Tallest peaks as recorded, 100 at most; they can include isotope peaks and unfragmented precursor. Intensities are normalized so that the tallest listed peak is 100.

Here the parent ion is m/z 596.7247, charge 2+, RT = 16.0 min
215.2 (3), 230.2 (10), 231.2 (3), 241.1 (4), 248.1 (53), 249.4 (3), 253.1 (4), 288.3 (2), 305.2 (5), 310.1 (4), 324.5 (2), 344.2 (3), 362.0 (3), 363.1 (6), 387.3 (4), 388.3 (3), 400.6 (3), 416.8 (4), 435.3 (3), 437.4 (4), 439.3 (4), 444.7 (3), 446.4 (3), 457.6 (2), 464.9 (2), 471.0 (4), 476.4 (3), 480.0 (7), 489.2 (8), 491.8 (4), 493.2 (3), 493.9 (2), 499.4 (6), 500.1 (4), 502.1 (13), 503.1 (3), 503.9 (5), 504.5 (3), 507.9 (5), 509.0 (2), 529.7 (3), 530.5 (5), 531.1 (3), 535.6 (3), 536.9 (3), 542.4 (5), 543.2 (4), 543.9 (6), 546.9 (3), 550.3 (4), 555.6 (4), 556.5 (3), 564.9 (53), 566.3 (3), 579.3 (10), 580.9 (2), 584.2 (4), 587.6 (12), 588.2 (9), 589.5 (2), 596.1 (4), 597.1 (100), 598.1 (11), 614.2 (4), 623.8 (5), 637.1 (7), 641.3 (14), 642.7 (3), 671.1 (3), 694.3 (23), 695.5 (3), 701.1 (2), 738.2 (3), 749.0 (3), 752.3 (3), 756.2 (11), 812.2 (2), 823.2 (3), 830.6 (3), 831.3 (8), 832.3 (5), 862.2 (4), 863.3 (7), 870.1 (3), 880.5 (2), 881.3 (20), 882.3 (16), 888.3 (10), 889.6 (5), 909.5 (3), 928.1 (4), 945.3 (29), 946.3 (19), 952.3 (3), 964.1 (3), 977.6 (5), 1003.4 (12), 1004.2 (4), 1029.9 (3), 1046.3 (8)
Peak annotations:
230.2: y2-H2O
248.1: y2
305.2: b2
344.2: b3-H2O
362.0: b3
363.1: y3
579.3: y5
587.6: p-H2O^2
614.2: b5
694.3: y6
701.1: b6
812.2: b7-H2O
831.3: y7
888.3: y8
945.3: b8
946.3: b8 13C
1003.4: y9
1046.3: b9
Matches:
  [+42.0106]-M[+15.9949]DGHDSEDTK [99%]
Modified residues: acetylation on the N-terminus and oxidation on M1
Elemental formula: C45H69N13O23S
Theoretical neutral mass: 1191.4350 Da
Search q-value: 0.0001
Residues whose order the peaks leave open: none

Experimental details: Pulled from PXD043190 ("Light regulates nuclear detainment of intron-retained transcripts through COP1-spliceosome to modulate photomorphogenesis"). Sample organism: Arabidopsis thaliana. Recorded for this sample: genotype: DCS5 overexpression (YFP tag); treatment: immunoprecipitation bait DCS5 (YFP tag). Digestion was done with trypsin. Data were collected with HCD fragmentation on Orbitrap Fusion. Fragment m/z values are accurate only to about 0.5.